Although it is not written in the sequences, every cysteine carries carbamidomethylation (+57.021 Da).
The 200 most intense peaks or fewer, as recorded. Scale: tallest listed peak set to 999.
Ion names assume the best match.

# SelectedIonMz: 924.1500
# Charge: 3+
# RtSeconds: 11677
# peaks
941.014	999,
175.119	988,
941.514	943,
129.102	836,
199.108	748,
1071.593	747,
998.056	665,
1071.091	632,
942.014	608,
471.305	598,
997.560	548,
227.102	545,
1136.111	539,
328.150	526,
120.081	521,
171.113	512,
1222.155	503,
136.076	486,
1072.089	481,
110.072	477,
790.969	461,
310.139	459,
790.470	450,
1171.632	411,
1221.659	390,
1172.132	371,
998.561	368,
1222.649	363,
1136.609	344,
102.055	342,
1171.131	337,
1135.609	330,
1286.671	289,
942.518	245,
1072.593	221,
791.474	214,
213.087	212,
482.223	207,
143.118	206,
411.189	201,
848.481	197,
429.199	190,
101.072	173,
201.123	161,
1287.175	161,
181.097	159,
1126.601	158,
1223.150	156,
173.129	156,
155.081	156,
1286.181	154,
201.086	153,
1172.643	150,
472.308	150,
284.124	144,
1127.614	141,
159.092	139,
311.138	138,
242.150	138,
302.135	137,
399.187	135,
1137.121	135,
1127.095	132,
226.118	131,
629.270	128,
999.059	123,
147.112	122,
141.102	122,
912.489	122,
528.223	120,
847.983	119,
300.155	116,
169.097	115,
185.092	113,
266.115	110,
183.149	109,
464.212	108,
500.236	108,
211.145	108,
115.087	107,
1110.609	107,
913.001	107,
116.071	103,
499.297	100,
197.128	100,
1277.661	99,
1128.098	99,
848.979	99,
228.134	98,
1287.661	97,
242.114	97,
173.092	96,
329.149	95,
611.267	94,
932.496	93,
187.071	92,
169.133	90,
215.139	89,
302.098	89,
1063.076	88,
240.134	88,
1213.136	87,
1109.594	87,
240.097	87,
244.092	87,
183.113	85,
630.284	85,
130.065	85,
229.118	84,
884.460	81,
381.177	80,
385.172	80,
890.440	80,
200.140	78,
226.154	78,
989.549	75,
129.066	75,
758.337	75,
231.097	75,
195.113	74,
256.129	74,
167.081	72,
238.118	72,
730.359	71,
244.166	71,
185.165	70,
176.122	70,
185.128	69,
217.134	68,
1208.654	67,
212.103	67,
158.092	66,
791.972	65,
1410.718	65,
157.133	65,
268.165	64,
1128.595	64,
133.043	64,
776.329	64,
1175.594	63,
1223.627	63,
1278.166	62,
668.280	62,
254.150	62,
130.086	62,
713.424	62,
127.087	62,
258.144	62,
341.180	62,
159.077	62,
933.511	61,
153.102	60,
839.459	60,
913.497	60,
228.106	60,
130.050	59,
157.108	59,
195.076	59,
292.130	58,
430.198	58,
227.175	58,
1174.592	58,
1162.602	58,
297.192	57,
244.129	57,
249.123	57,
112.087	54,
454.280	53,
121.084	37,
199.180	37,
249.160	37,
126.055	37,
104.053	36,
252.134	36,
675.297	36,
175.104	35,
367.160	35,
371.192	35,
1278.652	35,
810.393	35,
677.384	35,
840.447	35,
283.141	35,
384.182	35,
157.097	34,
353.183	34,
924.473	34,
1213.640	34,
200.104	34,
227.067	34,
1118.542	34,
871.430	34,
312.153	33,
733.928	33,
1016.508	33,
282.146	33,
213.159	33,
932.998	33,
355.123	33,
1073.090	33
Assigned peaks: 101.072 (imm Q); 102.055 (imm E); 112.087 (imm R-NH3); 120.081 (imm F); 121.084 (imm F M+1); 141.102 (PA-CO internal); 155.081 (TA-H2O internal); 157.108 (y1-H2O+); 158.092 (y1-NH3+); 159.077 (GE-CO internal); 169.097 (PA internal); 171.113 (a2+); 173.092 (TA internal); 175.119 (y1+); 176.122 (y1+ M+1); 181.097 (b2-H2O+); 187.071 (GE internal); 199.108 (b2+); 199.180 (LL-CO internal); 200.140 (AK internal); 201.086 (AE internal); 201.123 (DL-CO internal); 213.087 (ET-H2O internal); 227.102 (PE internal); 227.175 (LL internal); 228.106 (PE internal M+1); 228.134 (QV internal); 229.118 (DL internal); 231.097 (ET internal); 242.150 (LQ internal); 284.124 (ETA-H2O internal); 297.192 (PAK internal); 300.155 (a3+); 302.098 (GED internal); 302.135 (ETA internal); 310.139 (b3-H2O+); 328.150 (b3+); 399.187 (PETA internal); 411.189 (b4-H2O+); 429.199 (b4+); 430.198 (b4+ M+1); 454.280 (y4-NH3+); 471.305 (y4+); 472.308 (y4+ M+1); 482.223 (b5-H2O+); 499.297 (y8++); 500.236 (b5+); 611.267 (b6-H2O+); 675.297 (PETAEF internal); 677.384 (y11++); 713.424 (y6+); 733.928 (y12++); 758.337 (b7-H2O+); 790.470 (y13++); 790.969 (y13++ M+1); 791.474 (y13++ M+2); 791.972 (y13++ M+3); 847.983 (y14++); 848.481 (y14++ M+1); 848.979 (y14++ M+2); 871.430 (b8-H2O+); 932.496 (y16-NH3++); 932.998 (y16-NH3++ M+1); 941.014 (y16++); 941.514 (y16++ M+1); 942.014 (y16++ M+2); 942.518 (y16++ M+3); 997.560 (y17++); 998.056 (y17++ M+1); 998.561 (y17++ M+2); 999.059 (y17++ M+3); 1071.091 (y18++); 1071.593 (y18++ M+1); 1072.089 (y18++ M+2); 1072.593 (y18++ M+3); 1126.601 (y19-H2O++); 1127.095 (y19-H2O++ M+1); 1135.609 (y19++); 1136.111 (y19++ M+1); 1136.609 (y19++ M+2); 1171.131 (y20++); 1171.632 (y20++ M+1); 1172.132 (y20++ M+2); 1172.643 (y20++ M+3); 1213.136 (y21-NH3++); 1213.640 (y21-NH3++ M+1); 1221.659 (y21++); 1222.155 (y21++ M+1); 1222.649 (y21++ M+2); 1223.150 (y21++ M+3); 1277.661 (y22-NH3++); 1278.166 (y22-NH3++ M+1); 1286.181 (y22++)
Proposed sequence: TPETAEFLGEDLLQVEQRLEPAKR via the M+1 peak, probable, 90%
Molecular formula: C121H197N33O41 | Monoisotopic mass: 2768.4345 Da | Cleavages seen: 15 of 23 | Protein match: SH3 domain-binding protein 1 (SH3BP1, Q9Y3L3) | Species: Homo sapiens | Measured neutral mass: 2769.428 Da (M+1 peak)

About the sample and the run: The sample comes from Homo sapiens. The sample: material: peripheral blood mononuclear cells; treatment: inflammatory stimulation; extract: nuclear proteins; method: Q Exactive LC-MS/MS. Digestion was done with trypsin. Fragmentation method: HCD.